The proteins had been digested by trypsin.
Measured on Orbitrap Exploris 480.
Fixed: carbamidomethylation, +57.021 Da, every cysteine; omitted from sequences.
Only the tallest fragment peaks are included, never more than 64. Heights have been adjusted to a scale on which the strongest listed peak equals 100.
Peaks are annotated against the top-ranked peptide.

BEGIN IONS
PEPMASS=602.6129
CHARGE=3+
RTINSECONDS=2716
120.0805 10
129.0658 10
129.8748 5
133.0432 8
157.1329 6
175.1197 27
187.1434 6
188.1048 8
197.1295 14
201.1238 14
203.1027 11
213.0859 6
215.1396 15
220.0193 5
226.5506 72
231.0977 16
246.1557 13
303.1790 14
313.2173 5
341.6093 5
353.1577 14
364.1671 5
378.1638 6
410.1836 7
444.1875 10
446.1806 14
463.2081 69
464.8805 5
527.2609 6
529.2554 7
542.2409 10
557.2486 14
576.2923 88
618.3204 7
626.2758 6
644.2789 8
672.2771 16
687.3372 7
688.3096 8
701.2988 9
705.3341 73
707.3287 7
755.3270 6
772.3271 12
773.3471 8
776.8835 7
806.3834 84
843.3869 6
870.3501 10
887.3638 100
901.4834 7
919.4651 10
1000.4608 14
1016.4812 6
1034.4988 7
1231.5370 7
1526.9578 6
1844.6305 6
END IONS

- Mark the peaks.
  {"y1": 175.12, "y2": 303.18, "y3": 463.21, "y4": 576.29, "y5": 705.33, "y6": 806.38, "y7": 919.47, "y8": 1034.50, "b3": 353.16, "b4": 410.18, "b5": 557.25, "b6": 644.28, "b7": 701.30, "b8": 772.33, "b9": 887.36, "b9++": 444.19, "b10": 1000.46, "y3-NH3": 446.18, "y5-H2O": 687.34, "y5-NH3": 688.31, "y8-H2O": 1016.48, "b6-H2O": 626.28, "b8-NH3++": 378.16, "b9-NH3": 870.35, "b11-H2O++": 542.24, "a2": 188.10, "a5": 529.26, "int GA": 129.07, "int LT-CO": 187.14, "int LT-H2O": 197.13, "int TE-CO": 203.10, "int TE-H2O": 213.09, "int LT": 215.14, "int TE": 231.10, "immonium F": 120.08, "immonium C(cam)": 133.04}

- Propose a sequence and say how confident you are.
  NTHGFSGADLTEICQR
Assignment confidence: 99%

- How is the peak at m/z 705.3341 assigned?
  It is y5 at m/z 705.3341: the last 5 residues (EICQR), charge 1+.

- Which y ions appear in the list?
  y1, y2, y3, y4, y5, y6, y7 and y8.

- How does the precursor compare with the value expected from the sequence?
  Against the calculated m/z of 602.6127, the error is +0.3 ppm.